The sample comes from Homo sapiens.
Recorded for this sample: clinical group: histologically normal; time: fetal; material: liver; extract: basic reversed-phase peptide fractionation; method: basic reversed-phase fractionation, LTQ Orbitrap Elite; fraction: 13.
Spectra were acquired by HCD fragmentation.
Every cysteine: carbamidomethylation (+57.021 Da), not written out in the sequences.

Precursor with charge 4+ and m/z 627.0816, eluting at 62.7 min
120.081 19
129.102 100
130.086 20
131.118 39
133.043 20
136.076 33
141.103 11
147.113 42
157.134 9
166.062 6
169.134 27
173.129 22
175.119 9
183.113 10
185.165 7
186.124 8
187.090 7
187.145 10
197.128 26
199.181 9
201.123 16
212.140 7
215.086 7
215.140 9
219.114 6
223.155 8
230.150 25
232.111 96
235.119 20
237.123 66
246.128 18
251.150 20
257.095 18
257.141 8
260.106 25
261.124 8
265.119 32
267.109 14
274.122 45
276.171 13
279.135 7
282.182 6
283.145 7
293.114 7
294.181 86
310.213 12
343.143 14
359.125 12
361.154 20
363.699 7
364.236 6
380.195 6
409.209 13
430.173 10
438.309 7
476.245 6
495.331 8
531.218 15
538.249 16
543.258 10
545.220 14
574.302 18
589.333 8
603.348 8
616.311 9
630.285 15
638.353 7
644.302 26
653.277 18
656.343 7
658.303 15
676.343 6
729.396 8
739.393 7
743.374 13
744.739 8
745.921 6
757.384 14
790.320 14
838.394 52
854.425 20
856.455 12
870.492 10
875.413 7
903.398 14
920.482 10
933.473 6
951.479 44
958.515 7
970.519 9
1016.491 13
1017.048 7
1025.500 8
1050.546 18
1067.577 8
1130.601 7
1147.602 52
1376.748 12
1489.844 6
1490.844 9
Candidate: ICVTYEHLITKPVLGKDEDFK
Probability: 99%
Modified residues: only the fixed ones
Formula: C114H181N27O34S
Intensity explained: 49%
Protein match: Bifunctional glutamate/proline--tRNA ligase (EPRS1, P07814)
Location: 622-642
Species: Homo sapiens
Ions assigned:
* 147.11 = y1
* 294.18 = y2
* 409.21 = y3
* 538.25 = y4
* 653.28 = y5
* 261.12 = y6^3+
* 838.39 = y7
* 951.48 = y8
* 476.25 = y8^2+
* 1050.55 = y9
* 1147.60 = y10
* 574.30 = y10^2+
* 638.35 = y11^2+
* 1376.75 = y12
* 1489.84 = y13
* 870.49 = y15^2+
* 744.74 = y19^3+
* 274.12 = b2
* 903.40 = b7
* 1016.49 = b8
* 129.10 = y1-H2O
* 130.09 = y1-NH3
* 276.17 = y2-H2O
* 933.47 = y8-H2O
* 246.13 = a2
* 875.41 = a7
* 310.21 = internal PVL
* 343.14 = internal CVT-H2O
* 361.15 = internal CVT
* 364.24 = internal HLI
* 380.20 = internal EHL
* 430.17 = internal YEH
* 438.31 = internal KPVL
* 495.33 = internal PVLGK
* 531.22 = internal TYEH
* 543.26 = internal YEHL
* 120.08 = Imm-F
* 133.04 = Imm-C(cam)
* 136.08 = Imm-Y
* 1490.84 = y13 M+1